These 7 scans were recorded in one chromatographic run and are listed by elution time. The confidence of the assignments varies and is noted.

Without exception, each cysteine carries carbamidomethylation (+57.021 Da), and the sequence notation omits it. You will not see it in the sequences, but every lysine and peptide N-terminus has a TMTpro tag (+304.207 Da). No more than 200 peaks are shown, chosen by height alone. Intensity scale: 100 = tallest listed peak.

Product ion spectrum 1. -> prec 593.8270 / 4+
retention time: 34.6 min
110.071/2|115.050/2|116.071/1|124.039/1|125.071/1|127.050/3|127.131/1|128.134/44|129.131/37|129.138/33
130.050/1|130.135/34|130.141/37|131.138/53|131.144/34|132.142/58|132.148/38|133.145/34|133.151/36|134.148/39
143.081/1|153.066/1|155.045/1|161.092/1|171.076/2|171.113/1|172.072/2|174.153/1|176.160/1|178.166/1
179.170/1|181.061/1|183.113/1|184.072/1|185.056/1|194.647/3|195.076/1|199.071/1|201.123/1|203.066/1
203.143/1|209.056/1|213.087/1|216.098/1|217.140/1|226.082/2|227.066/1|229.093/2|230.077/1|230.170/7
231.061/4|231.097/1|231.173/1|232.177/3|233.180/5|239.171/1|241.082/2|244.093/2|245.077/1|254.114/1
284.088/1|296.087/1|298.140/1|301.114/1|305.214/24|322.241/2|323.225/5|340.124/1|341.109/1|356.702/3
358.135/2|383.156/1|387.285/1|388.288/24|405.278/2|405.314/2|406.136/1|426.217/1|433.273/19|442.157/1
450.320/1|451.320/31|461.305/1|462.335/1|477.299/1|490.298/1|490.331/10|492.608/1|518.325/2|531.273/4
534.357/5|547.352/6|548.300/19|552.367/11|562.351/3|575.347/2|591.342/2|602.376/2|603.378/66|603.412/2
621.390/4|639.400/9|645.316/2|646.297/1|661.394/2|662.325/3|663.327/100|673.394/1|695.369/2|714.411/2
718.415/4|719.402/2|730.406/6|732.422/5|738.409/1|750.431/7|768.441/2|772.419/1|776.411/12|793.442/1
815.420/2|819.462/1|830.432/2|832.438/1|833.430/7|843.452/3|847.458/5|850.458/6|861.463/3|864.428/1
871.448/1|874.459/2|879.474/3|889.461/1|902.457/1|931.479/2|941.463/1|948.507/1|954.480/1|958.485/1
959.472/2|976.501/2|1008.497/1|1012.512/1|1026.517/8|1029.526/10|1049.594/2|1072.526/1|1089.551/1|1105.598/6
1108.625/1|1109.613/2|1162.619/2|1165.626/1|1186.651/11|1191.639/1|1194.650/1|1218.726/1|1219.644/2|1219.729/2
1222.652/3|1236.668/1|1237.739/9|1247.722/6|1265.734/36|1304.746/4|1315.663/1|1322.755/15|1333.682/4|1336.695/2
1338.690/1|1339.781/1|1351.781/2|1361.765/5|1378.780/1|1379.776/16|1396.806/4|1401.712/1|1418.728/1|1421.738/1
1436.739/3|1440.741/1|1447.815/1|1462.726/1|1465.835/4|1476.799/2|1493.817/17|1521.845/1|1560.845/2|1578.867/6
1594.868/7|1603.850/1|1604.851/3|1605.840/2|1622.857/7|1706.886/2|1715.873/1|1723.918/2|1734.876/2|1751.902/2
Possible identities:
1) QDDLGKGGNEE[Dehydrated]STK [tentative]
2) QDDLGKGGNE[Dehydrated]ESTK [speculative]
3) QDDLGKGGNEES[Dehydrated]TK [speculative]
4) QDDLGKGGNEEST[Dehydrated]K [speculative]
These differ only in where the modification sits.
Ions assigned (top candidate):
int GG 115.050
reporter ion 127.131
reporter ion 128.134
reporter ion 129.131
reporter ion 129.138
reporter ion 130.135
reporter ion 130.141
reporter ion 131.138
reporter ion 131.144
reporter ion 132.142
reporter ion 132.148
reporter ion 133.145
reporter ion 133.151
reporter ion 134.148
int E[Dehydrated]S-CO 171.076
int LG 171.113
int GN 172.072
int E[Dehydrated]S-H2O 181.061
int E[Dehydrated]S 199.071
int DD-CO 203.066
int EE[Dehydrated]-CO 213.087
int NE-CO 216.098
int NE-H2O 226.082
int GGN 229.093
int DD 231.061
int EE[Dehydrated] 241.082
int NE 244.093
int GNE 301.114
tag ion 305.214
int GGNE 358.135
a1 405.278
b1 433.273
int NEE[Dehydrated]S 442.157
y1 451.320
int GK-CO 462.335
int GK 490.331
b2-NH3 531.273
y2-H2O 534.357
int GKG 547.352
b2 548.300
y2 552.367
int LGK 603.412
y3-H2O 621.390
y3 639.400
b3-H2O 645.316
b3-NH3 646.297
int KGGN 661.394
b3 663.327
y4-H2O 732.422
b9-H2O^2+ 738.409
y4 750.431
b4 776.411
b5-H2O 815.420
b5 833.430
y5-H2O 861.463
y5 879.474
b12-NH3^2+ 902.457
y8-H2O 1089.551
p^2+ 1186.651
a6 1237.739
b6-H2O 1247.722
b6 1265.734
b7-H2O 1304.746
b7 1322.755
a8 1351.781
b8-H2O 1361.765
b8 1379.776
b9-NH3 1476.799
b9 1493.817
y9-H2O 1521.845
y10-H2O 1578.867
a10 1594.868
b10-H2O 1604.851
b10 1622.857
b11-H2O 1715.873

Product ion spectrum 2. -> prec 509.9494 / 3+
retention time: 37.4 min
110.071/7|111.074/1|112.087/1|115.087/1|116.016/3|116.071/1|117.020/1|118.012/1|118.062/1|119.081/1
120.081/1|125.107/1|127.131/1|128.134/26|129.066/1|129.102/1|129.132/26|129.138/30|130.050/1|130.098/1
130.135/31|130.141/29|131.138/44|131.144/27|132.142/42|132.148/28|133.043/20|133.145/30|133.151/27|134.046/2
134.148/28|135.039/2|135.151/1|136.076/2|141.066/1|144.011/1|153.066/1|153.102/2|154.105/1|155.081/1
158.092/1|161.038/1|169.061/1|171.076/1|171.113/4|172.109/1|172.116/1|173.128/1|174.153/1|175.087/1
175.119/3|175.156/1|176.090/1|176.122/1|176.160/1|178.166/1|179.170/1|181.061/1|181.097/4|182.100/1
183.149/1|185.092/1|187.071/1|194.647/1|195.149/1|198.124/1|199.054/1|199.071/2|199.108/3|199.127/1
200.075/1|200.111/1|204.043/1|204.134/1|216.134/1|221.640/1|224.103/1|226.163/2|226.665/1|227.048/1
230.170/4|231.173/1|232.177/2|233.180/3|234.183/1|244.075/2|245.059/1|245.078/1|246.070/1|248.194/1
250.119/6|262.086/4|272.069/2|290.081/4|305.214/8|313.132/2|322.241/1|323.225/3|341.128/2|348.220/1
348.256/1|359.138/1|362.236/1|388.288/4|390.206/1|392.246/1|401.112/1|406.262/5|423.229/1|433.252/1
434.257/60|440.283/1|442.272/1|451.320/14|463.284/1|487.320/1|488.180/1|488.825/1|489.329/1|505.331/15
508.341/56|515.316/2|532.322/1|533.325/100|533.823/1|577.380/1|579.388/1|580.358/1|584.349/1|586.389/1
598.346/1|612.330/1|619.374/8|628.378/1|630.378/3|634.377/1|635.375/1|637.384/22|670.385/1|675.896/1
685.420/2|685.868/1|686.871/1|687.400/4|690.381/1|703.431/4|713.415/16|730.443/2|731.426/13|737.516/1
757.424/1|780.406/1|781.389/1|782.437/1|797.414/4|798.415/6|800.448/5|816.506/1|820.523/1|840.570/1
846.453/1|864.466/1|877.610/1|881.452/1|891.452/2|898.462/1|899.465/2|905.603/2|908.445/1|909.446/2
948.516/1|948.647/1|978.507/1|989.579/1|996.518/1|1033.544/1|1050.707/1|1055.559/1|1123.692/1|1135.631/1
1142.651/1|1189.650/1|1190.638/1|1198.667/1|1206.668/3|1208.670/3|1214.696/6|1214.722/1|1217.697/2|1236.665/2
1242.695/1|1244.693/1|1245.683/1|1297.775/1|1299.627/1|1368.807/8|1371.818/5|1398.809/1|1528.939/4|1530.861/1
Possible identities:
1) EVPTCEGK [firm]
PTMs: only the fixed ones
Theoretical neutral mass: 1526.8260 Da
Precursor mass error: +0.3 ppm
Ions assigned:
reporter ion 127.131
reporter ion 128.134
reporter ion 129.132
reporter ion 129.138
reporter ion 130.135
reporter ion 130.141
reporter ion 131.138
reporter ion 131.144
reporter ion 132.142
reporter ion 132.148
imm(C(cam)) 133.043
reporter ion 133.145
reporter ion 133.151
imm(C(cam)) 13C 134.046
reporter ion 134.148
reporter ion 135.151
int EG-H2O 169.061
int PT-CO 171.113
int PT-CO 13C 172.116
int PT-H2O 181.097
int PT-H2O 13C 182.100
int EG 187.071
int PT 199.108
int PT 13C 200.111
y1^2+ 226.163
y1^2+ 13C 226.665
int TC-H2O 244.075
int TC-H2O 13C 245.078
int TC 262.086
int CE-H2O 272.069
int CE 290.081
tag ion 305.214
int PTC-H2O 341.128
int PTC 359.138
y4-H2O^2+ 390.206
a1 406.262
b1 434.257
y1 451.320
int PTCE 488.180
a2 505.331
y2 508.341
b2-H2O 515.316
b2 533.325
y3-H2O 619.374
b3 630.378
y3 637.384
a4 703.431
b4-H2O 713.415
b4 731.426
y4 797.414
b5 891.452
y5 898.462

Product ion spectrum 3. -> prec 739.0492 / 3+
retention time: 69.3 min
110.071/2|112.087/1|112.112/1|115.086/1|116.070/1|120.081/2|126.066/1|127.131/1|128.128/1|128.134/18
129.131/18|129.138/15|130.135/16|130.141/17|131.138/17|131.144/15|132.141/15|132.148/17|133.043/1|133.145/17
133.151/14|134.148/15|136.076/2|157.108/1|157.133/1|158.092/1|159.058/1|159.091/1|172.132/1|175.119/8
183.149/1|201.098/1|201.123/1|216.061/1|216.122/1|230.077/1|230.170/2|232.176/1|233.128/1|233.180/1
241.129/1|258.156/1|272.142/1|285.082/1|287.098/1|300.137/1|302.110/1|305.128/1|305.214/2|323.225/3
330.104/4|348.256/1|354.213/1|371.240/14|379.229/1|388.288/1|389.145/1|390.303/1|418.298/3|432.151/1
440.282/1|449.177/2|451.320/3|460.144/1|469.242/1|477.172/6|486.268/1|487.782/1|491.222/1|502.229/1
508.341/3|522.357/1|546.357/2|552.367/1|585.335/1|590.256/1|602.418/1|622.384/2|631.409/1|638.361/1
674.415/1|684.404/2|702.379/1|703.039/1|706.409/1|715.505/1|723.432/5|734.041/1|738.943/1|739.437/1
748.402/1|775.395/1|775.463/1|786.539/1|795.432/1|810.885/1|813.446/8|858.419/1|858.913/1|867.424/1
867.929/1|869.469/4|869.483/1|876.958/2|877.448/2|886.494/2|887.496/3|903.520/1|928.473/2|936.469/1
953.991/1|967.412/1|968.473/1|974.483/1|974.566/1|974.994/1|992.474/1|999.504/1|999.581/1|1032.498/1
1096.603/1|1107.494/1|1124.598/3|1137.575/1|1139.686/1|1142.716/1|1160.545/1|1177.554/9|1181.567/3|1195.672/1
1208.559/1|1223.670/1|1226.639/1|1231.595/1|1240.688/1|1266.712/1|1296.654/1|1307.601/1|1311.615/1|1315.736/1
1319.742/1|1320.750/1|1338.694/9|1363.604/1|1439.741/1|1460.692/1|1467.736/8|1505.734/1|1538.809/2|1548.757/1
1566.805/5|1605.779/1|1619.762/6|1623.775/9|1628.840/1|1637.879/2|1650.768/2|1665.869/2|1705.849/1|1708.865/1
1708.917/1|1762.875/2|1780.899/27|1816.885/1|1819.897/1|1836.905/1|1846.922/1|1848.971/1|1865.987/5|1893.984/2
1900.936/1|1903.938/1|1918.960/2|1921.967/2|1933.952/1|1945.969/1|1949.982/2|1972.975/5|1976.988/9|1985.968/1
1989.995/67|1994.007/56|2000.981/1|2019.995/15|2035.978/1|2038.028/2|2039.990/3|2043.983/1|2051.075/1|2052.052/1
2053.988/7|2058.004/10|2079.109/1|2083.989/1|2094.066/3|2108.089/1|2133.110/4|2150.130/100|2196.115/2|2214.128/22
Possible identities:
1) LQQTQAQVDEVVDIM[Oxidation]R with a sodium ion in place of a proton (+21.982 Da); the site is not settled [tentative]
Ions assigned:
imm(R-NH3) 112.087
reporter ion 127.131
reporter ion 128.128
reporter ion 128.134
reporter ion 129.131
reporter ion 129.138
reporter ion 130.135
reporter ion 130.141
reporter ion 131.138
reporter ion 131.144
reporter ion 132.141
reporter ion 132.148
reporter ion 133.145
reporter ion 133.151
reporter ion 134.148
y1-H2O 157.108
y1-NH3 158.092
y1 175.119
y2-CH4SO 258.156
y2-NH3 305.128
tag ion 305.214
y3-CH4SO 371.240
a1 390.303
b1 418.298
y4-CH4SO 486.268
b2 546.357
y5-CH4SO 585.335
b3 674.415
y6-CH4SO 684.404
y6 748.402
b4 775.463
y7-CH4SO 813.446
y7 877.448
b5-NH3 886.494
b5 903.520
b6 974.566
b9 1338.694
a10 1439.741
b10 1467.736
a11 1538.809
b11 1566.805
y14-CH4SO 1605.779
a12 1637.879
b12 1665.869
b13-H2O 1762.875
b13 1780.899
a14 1865.987
b14 1893.984

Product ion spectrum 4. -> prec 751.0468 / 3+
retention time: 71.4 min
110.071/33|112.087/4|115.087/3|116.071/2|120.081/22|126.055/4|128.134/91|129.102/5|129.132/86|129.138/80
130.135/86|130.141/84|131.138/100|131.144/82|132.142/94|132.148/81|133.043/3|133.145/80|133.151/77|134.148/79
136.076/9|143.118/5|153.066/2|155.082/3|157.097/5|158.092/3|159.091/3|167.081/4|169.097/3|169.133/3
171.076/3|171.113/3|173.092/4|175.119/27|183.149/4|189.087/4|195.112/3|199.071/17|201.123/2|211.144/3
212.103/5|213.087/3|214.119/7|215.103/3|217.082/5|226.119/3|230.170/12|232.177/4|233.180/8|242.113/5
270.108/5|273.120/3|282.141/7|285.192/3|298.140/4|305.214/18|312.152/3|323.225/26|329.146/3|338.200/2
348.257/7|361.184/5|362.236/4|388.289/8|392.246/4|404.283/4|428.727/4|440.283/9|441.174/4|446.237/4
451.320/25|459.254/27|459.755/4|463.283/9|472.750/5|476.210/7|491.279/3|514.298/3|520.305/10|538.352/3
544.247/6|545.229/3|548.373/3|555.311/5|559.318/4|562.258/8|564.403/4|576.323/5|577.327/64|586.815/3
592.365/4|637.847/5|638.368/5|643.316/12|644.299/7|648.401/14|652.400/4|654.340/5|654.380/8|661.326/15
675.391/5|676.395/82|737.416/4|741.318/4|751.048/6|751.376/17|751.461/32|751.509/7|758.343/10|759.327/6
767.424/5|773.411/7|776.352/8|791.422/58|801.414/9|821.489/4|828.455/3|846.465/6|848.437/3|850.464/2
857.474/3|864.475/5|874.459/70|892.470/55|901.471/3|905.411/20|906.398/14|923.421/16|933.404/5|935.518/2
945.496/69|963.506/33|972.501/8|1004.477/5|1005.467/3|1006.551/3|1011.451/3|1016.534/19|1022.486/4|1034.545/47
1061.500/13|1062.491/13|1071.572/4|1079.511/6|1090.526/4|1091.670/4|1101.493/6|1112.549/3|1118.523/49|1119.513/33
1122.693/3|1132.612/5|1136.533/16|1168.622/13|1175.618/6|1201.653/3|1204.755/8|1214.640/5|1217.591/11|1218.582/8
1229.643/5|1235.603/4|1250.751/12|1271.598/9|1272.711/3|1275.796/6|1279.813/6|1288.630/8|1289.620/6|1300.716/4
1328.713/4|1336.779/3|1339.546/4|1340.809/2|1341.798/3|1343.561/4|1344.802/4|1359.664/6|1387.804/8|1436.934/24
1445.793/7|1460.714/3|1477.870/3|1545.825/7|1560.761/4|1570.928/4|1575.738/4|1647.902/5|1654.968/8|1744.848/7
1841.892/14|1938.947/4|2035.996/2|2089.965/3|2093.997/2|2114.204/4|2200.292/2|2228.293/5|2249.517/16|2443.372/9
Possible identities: unassigned

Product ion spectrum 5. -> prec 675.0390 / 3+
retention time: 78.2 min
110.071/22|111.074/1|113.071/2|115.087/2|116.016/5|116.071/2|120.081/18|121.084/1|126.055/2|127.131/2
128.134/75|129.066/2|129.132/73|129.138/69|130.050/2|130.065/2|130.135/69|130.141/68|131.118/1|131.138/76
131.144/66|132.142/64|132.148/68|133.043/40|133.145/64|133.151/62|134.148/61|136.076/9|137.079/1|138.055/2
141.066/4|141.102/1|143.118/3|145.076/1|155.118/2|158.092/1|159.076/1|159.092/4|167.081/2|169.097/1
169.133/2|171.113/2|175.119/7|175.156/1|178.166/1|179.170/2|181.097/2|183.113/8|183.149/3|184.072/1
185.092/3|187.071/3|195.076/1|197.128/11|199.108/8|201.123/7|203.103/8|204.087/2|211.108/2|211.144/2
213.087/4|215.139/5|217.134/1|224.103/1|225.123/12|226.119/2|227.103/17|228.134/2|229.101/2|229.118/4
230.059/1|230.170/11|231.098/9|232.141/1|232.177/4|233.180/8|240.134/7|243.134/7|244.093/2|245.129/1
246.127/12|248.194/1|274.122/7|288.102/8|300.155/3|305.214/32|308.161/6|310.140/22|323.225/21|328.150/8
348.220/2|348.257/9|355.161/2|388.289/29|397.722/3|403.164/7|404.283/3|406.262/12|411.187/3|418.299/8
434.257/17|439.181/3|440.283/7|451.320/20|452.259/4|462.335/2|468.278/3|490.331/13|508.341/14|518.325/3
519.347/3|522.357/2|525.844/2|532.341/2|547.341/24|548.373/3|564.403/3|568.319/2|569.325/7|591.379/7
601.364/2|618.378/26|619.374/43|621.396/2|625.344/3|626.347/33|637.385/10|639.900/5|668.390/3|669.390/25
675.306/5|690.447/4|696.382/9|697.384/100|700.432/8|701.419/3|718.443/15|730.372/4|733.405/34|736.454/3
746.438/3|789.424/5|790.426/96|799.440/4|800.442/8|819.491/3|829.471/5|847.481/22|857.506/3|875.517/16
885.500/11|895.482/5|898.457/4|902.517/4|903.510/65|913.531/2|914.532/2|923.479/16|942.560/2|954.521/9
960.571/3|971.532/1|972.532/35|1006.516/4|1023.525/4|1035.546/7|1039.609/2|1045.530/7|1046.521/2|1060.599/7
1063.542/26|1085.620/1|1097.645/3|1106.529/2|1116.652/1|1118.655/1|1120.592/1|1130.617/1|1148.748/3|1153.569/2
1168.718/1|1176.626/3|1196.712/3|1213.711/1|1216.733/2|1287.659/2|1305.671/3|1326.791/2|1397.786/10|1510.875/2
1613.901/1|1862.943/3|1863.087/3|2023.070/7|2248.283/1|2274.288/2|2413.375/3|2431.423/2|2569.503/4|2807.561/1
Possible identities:
1) EIADGLCLEVE[Dehydrated]GK [good]
PTMs: dehydration on E11
Theoretical neutral mass: 2022.0953 Da
Precursor mass error: -0.1 ppm
Ions assigned:
reporter ion 127.131
reporter ion 128.134
reporter ion 129.132
reporter ion 129.138
reporter ion 130.135
reporter ion 130.141
reporter ion 131.138
reporter ion 131.144
reporter ion 132.142
reporter ion 132.148
imm(C(cam)) 133.043
reporter ion 133.145
reporter ion 133.151
reporter ion 134.148
int ADG 244.093
int IAD 300.155
tag ion 305.214
int CLE 403.164
a1 406.262
b1 434.257
y1 451.320
y2-H2O 490.331
y2 508.341
a2 519.347
b2 547.341
y3-H2O 601.364
b3 618.378
y3 619.374
y4-H2O 700.432
y4-NH3 701.419
y4 718.443
y11-NH3^2+ 730.372
b4 733.405
b5 790.426
y5-H2O 829.471
y5 847.481
a6 875.517
b6-H2O 885.500
b6 903.510
y6-H2O 942.560
y6 960.571
a7 1035.546
b7-H2O 1045.530
b7 1063.542
y7 1120.592
b8 1176.626
b9-H2O 1287.659
b9 1305.671

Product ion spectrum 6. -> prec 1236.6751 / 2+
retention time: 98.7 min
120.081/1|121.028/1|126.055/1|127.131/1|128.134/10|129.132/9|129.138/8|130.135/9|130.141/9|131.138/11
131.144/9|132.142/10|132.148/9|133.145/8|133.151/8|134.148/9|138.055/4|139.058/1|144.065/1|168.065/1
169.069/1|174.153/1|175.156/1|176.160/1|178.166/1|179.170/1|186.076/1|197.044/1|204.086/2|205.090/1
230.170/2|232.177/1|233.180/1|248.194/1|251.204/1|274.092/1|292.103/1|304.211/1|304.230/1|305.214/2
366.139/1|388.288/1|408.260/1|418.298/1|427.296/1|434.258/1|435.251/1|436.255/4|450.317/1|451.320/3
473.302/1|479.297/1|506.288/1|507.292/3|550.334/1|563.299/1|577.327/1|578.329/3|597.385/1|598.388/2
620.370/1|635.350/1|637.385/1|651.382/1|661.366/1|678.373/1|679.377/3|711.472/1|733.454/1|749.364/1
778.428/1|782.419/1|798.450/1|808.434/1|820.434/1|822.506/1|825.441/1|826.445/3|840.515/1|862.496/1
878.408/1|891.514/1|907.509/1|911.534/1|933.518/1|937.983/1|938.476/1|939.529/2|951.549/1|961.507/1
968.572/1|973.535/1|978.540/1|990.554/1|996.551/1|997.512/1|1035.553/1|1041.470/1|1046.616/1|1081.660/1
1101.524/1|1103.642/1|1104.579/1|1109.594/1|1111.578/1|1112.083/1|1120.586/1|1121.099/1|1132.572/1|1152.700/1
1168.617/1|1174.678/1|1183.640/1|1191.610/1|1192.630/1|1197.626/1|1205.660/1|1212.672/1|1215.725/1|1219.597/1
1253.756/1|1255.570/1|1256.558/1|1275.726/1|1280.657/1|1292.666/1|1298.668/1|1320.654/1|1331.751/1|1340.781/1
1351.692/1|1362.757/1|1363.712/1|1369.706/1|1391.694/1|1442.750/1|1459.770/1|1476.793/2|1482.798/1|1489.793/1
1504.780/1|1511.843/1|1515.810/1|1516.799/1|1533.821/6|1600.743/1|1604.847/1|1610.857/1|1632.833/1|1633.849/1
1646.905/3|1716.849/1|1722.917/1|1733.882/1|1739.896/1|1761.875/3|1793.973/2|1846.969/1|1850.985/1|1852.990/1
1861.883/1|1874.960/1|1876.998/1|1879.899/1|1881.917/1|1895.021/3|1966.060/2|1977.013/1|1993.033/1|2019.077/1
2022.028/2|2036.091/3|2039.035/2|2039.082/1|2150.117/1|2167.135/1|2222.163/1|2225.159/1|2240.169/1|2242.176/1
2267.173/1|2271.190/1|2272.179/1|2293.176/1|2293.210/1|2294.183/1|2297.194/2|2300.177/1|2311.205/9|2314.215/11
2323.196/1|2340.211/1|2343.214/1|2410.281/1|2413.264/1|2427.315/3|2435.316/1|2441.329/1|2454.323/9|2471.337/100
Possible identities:
1) MAATFIGNSTAIQELFK + a sodium ion in place of a proton (+21.982 Da) (site open) [good]
Ions assigned:
imm(F) 120.081
reporter ion 127.131
reporter ion 128.134
reporter ion 129.132
reporter ion 129.138
reporter ion 130.135
reporter ion 130.141
reporter ion 131.138
reporter ion 131.144
reporter ion 132.142
reporter ion 132.148
reporter ion 133.145
reporter ion 133.151
reporter ion 134.148
tag ion 305.214
a1 408.260
b1 436.255
y1 451.320
a2 479.297
b2 507.292
a3 550.334
b3 578.329
y2 598.388
a4 651.382
b4-H2O 661.366
b4 679.377
y3 711.472
a5 798.450
b5-H2O 808.434
b5 826.445
y4 862.496
a6 911.534
b6 939.529
y5-NH3 973.535
b7-H2O 978.540
y5 990.554
b7 996.551
y6 1103.642
y7 1174.678
b9 1197.626
y8 1275.726
b10-H2O 1280.657
b10 1298.668
b11-H2O 1351.692
y9 1362.757
b11 1369.706
y10-NH3 1459.770
y10 1476.793
b12 1482.798
y11-H2O 1515.810
y11 1533.821
b13 1610.857
y12 1646.905
a14 1733.882
b14 1761.875
y13 1793.973
a15 1846.969
b15 1874.960
y14-H2O 1876.998
y14 1895.021
y15 1966.060
y16-H2O 2019.077
b16 2022.028

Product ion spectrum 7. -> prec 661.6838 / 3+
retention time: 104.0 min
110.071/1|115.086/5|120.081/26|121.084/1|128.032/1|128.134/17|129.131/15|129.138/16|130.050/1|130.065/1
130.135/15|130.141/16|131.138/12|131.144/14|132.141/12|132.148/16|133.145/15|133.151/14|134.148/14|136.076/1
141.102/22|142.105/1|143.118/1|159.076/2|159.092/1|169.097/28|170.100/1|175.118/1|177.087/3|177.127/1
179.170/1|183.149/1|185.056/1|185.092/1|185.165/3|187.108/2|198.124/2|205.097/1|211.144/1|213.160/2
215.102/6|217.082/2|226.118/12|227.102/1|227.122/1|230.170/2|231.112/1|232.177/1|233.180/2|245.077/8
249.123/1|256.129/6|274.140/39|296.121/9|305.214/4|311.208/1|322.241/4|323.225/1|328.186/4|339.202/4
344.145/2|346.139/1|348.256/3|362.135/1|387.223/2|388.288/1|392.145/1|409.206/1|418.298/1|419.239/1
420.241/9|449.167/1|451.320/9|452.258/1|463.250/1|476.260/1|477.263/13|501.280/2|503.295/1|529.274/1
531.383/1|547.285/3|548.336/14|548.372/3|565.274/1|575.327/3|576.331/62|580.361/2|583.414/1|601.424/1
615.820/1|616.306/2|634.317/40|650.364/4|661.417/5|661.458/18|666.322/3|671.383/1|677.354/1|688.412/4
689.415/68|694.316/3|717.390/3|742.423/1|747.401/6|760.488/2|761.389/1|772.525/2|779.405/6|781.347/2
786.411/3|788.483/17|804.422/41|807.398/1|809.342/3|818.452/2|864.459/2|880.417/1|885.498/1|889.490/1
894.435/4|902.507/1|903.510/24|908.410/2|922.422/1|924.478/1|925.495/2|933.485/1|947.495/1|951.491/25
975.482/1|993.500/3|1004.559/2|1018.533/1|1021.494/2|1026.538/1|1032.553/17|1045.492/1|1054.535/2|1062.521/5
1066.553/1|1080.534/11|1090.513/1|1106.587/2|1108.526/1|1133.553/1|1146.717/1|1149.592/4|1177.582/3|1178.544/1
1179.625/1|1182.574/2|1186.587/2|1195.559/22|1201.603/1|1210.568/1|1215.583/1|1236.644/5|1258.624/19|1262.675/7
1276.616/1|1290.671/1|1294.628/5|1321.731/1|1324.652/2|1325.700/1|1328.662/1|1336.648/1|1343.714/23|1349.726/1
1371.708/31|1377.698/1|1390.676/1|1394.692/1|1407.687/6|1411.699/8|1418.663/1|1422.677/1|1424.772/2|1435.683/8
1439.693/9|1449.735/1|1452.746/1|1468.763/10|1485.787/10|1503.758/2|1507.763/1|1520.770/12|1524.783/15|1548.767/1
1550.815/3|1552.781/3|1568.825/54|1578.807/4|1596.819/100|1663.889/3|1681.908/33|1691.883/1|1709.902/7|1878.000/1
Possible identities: unassigned

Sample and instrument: Sample origin: Rattus norvegicus. The proteins were cleaved with trypsin. Instrument = Q Exactive HF.